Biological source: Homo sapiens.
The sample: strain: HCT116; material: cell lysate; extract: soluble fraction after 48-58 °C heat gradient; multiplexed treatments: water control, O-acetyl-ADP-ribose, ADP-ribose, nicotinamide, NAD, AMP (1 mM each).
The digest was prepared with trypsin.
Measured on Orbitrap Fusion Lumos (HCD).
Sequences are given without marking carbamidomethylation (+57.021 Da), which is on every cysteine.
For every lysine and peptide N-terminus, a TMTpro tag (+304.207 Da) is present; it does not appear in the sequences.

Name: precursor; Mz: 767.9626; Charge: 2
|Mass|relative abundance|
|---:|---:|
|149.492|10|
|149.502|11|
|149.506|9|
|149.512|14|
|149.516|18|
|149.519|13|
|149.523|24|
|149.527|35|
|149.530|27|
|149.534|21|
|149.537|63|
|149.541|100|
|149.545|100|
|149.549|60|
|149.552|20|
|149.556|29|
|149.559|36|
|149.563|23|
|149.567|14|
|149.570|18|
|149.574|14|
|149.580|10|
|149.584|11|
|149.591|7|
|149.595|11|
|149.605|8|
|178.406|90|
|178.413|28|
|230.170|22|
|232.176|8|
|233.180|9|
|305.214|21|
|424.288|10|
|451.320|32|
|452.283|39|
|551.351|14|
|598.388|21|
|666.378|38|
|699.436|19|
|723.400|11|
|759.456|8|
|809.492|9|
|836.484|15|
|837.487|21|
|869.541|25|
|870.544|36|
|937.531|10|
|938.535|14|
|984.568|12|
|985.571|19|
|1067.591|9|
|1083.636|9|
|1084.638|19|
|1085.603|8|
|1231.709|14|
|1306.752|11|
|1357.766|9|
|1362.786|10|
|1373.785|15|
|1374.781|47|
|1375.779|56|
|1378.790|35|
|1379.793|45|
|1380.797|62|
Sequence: FVDGLTFK (secure)
Modifications: only the fixed ones | Formula: C61[13C]14H117N11[15N]4O18 | Error: +3.5 ppm | Bond coverage: 7 of 7 | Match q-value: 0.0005 | Source protein: Helicase MOV-10 (MOV10, Q9HCE1) | Location: 437-444 | Species: Homo sapiens | Measured neutral mass: 1533.911 Da | Order not fixed by the main ion series: none
Explained peaks:
451.32  y1+ +K
598.39  y2+ +F
699.44  y3+ +T
869.54  y5+ +GL
984.57  y6+ +D
1083.64  y7+ +V
452.28  b1+ +F
551.35  b2+ +V
666.38  b3+ +D
723.40  b4+ +G
836.48  b5+ +L
937.53  b6+ +T
424.29  a1+
305.21  intact tag